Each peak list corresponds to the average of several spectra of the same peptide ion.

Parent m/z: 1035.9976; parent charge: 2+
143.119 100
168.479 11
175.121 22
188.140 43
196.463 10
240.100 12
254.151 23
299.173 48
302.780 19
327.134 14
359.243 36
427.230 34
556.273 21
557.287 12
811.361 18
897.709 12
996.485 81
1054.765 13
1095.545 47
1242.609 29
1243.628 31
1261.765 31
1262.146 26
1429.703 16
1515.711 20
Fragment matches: y1+ +R 175.12, y3+ +LA 359.24, y9+ 996.49, y10+ +V 1095.55, y11+ +F 1242.61, y13+ +SW 1515.71, b2+ +[Carbamidomethyl]-LQ 299.17, b3+ +Q 427.23, b4+ +E 556.27, b6-H2O+ 811.36, a1+ 143.12, y11+ isotope 1243.63
Potential peptides:
1) [Carbamidomethyl]-LQQESWFVGTSNYDLAR 99%
Modified residues: carbamidomethylation on the N-terminus
Elemental formula: C92H135N25O30
Monoisotopic mass: 2069.9807 Da
Share of listed intensity explained: 66%
Taxon: Escherichia coli
Residues whose order the peaks leave open: L1-Q2, S5-W6, G9-D14, L15-A16

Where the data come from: Species of origin: Escherichia coli. Precursors were fragmented using HCD.